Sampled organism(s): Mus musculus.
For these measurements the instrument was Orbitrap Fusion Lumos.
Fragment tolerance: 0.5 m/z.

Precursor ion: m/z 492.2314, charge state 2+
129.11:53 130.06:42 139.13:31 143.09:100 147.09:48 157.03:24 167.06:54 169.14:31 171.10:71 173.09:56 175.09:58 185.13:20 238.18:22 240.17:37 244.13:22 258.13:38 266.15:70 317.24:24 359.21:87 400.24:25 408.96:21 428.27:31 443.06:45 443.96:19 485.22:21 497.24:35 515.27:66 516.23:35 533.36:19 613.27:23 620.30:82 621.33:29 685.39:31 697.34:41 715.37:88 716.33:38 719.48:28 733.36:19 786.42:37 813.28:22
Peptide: AVSSPTVS[+79.9663]R
Probability correct: 65%
Other candidates: AVSSPT[+79.9663]VSR [15%]; AVSS[+79.9663]PTVSR [10%]
Species: Mus musculus
Peak identities under the best match: 143.09 (a2), 157.03 (y1-H2O), 171.10 (b2), 175.09 (y1), 240.17 (b3-H2O), 244.13 (y2-H3PO4), 258.13 (b3), 317.24 (a4), 443.06 (p-H3PO4++), 715.37 (y7-H3PO4), 716.33 (y7-H3PO4 isotope), 813.28 (y7)